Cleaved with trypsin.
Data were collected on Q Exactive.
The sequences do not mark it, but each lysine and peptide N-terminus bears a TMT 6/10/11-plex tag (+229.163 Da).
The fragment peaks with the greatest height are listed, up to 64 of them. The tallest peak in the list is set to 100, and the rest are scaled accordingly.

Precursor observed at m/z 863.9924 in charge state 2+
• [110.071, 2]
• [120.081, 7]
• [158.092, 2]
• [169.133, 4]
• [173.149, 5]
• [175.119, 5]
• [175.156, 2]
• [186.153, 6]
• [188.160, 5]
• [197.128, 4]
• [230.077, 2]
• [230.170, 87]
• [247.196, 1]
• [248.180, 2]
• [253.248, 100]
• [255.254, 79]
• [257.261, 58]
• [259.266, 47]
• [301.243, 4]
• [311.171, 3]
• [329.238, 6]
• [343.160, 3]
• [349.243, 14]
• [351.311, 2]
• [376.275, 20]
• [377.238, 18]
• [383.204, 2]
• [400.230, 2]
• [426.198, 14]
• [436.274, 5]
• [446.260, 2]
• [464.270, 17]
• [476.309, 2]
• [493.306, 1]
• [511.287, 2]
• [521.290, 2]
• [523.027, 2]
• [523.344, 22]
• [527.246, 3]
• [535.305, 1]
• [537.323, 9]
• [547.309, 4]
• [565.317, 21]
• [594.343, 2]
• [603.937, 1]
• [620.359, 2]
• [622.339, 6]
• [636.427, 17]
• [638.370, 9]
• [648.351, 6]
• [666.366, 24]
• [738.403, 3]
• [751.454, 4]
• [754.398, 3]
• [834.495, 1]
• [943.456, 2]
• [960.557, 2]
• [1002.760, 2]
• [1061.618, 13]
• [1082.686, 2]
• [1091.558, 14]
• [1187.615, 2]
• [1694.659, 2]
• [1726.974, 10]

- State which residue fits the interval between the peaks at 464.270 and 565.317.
  The difference is 101.047, which corresponds to threonine (T), residue mass 101.048.

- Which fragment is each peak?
  376.275 = y1 +K; 523.344 = y2 +F; 636.427 = y3 +I; 751.454 = y4 +D; 1061.618 = y7 +PVN; 377.238 = b1 +F; 464.270 = b2 +S; 565.317 = b3 +T; 666.366 = b4 +T; 1091.558 = b8; 446.260 = b2-H2O; 547.309 = b3-H2O; 648.351 = b4-H2O; 1187.615 = b9-NH3; 349.243 = a1; 436.274 = a2; 537.323 = a3; 638.370 = a4; 1726.974 = parent; 311.171 = int(PVN); 343.160 = int(NDI); 426.198 = int(PVND); 120.081 = immonium F; 230.170 = tag ion

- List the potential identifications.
  FSTTPVNDIFK
Conf.: 99%
Alternative assignments: -

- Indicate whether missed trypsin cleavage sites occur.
  The peptide contains none.

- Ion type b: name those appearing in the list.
  b1, b2, b3, b4 and b8.

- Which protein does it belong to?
  Glutaredoxin-dependent peroxiredoxin (prx, Q6KBB1, Pisum sativum), residues 60 to 70 (other genes whose proteins hold it: 2).